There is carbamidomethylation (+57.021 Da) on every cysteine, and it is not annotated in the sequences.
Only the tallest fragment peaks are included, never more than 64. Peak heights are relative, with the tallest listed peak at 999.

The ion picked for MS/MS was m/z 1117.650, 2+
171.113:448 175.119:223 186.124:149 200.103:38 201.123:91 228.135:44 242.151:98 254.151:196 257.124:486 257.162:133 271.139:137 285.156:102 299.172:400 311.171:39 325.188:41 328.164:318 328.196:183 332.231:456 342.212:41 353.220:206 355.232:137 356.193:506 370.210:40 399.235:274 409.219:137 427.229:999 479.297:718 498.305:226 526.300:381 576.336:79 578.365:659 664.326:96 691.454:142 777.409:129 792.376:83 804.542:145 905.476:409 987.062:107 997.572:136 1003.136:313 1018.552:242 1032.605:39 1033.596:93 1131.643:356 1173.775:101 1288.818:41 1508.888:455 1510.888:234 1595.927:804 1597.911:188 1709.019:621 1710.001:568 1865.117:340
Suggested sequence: AVAGAGVLSGYDKLQLIVFGKK, 99%
Mods: none
Monoisotopic mass: 2233.2834 Da
Explained intensity: 63%
Bonds covered: 15 of 21
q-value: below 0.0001
Source protein: ADP,ATP carrier protein 1, mitochondrial (AAC1, P31167)
Observed mass: 2233.285 Da
Order not shown by the fragments: A1-V2, G10-Y11, K13-Q15, G20-K22
Peak annotations: 171.113: b2, 186.124: internal GK, 200.103: internal AGA, 201.123: internal LS, 228.135: internal VAG, 242.151: b3, 257.124: internal AGAG, 285.156: internal GAGV, 299.172: b4, 332.231: y3, 342.212: a5, 355.232: internal LQL, 370.210: b5, 399.235: a6, 409.219: b6-H2O, 427.229: b6, 479.297: y4, 498.305: a7, 526.300: b7, 578.365: y5, 691.454: y6, 804.542: y7, 1032.605: y20(2+), 1173.775: y10, 1288.818: y11, 1508.888: y13, 1595.927: y14, 1709.019: y15, 1865.117: y17

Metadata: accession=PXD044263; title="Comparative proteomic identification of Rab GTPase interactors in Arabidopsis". The material is from Arabidopsis thaliana. The protease here was trypsin. The instrument used was Q Exactive.